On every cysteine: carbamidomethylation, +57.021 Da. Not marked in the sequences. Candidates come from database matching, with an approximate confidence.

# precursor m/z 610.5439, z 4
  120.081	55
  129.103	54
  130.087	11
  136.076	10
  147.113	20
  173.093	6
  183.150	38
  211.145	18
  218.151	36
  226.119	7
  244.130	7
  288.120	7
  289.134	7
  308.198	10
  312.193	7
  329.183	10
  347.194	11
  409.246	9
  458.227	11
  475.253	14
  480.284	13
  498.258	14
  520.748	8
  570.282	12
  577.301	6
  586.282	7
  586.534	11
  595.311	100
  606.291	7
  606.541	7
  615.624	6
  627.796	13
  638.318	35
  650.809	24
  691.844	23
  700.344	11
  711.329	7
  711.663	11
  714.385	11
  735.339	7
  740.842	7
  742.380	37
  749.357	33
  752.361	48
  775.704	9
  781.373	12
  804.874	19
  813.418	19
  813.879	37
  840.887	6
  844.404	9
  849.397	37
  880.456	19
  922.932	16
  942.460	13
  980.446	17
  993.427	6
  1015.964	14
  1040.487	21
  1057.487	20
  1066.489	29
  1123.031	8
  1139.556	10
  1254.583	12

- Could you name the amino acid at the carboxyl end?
  K, lysine.

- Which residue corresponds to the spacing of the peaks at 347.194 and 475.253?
  The spacing of 128.059 matches glutamine (Q), whose residue mass is 128.059.

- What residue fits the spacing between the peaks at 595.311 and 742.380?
  Difference 147.069, in line with phenylalanine (F) (residue mass 147.068).

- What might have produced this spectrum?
  PPLTADFAEDKDVCKNYQEAK
ID confidence: 99%

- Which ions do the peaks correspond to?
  {"120.08": "imm(F)", "129.10": "y1-H2O", "130.09": "y1-NH3", "136.08": "imm(Y)", "147.11": "y1", "173.09": "TA internal", "183.15": "PL-CO internal", "211.15": "PL internal", "218.15": "y2", "244.13": "DK internal", "288.12": "TAD internal", "289.13": "CK internal", "308.20": "b3", "312.19": "PLT internal", "329.18": "y3-H2O", "347.19": "y3", "409.25": "b4", "458.23": "y4-NH3", "475.25": "y4", "480.28": "b5", "498.26": "PLTAD internal", "520.75": "y8++", "570.28": "y9++", "577.30": "b6-H2O", "586.28": "y20++++", "586.53": "y20++++ iso1", "595.31": "b6", "606.29": "precursor-NH3++++", "606.54": "precursor-NH3++++ iso1", "615.62": "y15+++", "627.80": "y10++", "638.32": "y5", "650.81": "b12++", "691.84": "y11++", "700.34": "b13++", "711.33": "y18+++", "711.66": "y18+++ iso1", "714.39": "a7", "735.34": "y6-NH3", "740.84": "y12-NH3++", "742.38": "b7", "749.36": "y12++", "752.36": "y6", "781.37": "y20+++", "804.87": "y13-H2O++", "813.42": "b8", "813.88": "y13++", "840.89": "y14-NH3++", "844.40": "b15++", "849.40": "y14++", "880.46": "y7", "922.93": "y15++", "942.46": "b9", "980.45": "y16++", "1015.96": "y17++", "1040.49": "y8", "1057.49": "b10", "1066.49": "y18++", "1123.03": "y19++", "1139.56": "y9", "1254.58": "y10"}